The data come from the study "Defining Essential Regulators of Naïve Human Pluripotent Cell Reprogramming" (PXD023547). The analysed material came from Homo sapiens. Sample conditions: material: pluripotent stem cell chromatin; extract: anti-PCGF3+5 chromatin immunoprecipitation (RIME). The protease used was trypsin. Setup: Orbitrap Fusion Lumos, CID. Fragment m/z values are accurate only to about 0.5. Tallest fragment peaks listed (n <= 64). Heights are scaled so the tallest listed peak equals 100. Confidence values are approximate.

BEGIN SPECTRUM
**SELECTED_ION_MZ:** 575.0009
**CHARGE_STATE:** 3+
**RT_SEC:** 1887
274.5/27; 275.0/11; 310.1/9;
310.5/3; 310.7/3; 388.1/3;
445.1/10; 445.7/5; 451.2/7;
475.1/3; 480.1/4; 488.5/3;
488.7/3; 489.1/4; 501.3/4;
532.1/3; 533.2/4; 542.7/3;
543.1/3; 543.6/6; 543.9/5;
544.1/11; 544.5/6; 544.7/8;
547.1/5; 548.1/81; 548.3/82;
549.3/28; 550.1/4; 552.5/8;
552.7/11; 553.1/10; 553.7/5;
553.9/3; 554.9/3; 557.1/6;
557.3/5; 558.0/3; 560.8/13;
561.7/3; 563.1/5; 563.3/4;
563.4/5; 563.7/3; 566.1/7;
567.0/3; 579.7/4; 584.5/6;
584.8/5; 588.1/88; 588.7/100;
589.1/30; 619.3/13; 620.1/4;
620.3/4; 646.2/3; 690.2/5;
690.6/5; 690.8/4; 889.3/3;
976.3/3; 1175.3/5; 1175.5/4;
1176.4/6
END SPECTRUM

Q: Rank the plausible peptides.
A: (+304.21)-K(+114.03)LNDSQAPK(+304.21)
Reliability: very likely
Other contenders: none

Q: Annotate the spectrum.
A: 275.0 [y2++] | 310.1 [y3++] | 445.1 [b4++] | 451.2 [y1] | 475.1 [y6++] | 488.7 [b5++] | 544.7 [b6-NH3++] | 547.1 [b1] | 548.3 [y2] | 549.3 [y2 isotope] | 552.7 [b6++] | 588.1 [b7++] | 619.3 [y3] | 620.1 [y3 isotope] | 1175.5 [b7]